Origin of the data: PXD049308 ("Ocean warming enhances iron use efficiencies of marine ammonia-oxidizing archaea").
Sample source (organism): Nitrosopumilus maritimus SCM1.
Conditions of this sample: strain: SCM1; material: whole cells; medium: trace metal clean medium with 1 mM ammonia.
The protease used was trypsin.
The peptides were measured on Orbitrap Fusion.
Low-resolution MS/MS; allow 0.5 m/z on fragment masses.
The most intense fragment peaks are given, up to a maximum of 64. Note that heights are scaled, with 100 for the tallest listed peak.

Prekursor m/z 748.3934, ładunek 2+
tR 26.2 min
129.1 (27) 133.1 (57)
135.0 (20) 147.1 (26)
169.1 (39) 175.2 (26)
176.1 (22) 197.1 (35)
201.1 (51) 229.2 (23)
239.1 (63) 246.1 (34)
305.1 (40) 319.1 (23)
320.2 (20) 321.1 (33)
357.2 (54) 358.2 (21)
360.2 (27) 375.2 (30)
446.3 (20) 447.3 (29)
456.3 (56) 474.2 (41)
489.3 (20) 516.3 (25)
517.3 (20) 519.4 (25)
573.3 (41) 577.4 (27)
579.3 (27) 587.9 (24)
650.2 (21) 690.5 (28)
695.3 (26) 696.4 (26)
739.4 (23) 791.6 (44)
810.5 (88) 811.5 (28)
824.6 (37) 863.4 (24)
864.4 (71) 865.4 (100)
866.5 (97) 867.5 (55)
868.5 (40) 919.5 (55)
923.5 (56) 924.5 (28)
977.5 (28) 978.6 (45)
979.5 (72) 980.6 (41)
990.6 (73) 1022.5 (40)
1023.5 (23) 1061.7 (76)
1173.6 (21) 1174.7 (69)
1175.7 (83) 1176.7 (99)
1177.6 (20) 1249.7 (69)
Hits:
1. DLENSIQDHIIAK (90%)
Theoretical neutral mass: 1494.7678 Da
Error: +3.0 ppm
Intensity explained: 7%
Bond coverage: 3 of 12
Source protein: PEBP family protein (Nmar_0074, A9A113)
Residues: 127-139
Organism: Nitrosopumilus maritimus
Precursor neutral mass: 1494.772 Da
Order not fixed by the main ion series: D1-L2, E3-I6, Q7-A12
Marked peaks: a(2) = 201.1, y(7) = 824.6, y(1)-H2O = 129.1, y(1) = 147.1, b(2) = 229.2, precursor-H2O^2+ = 739.4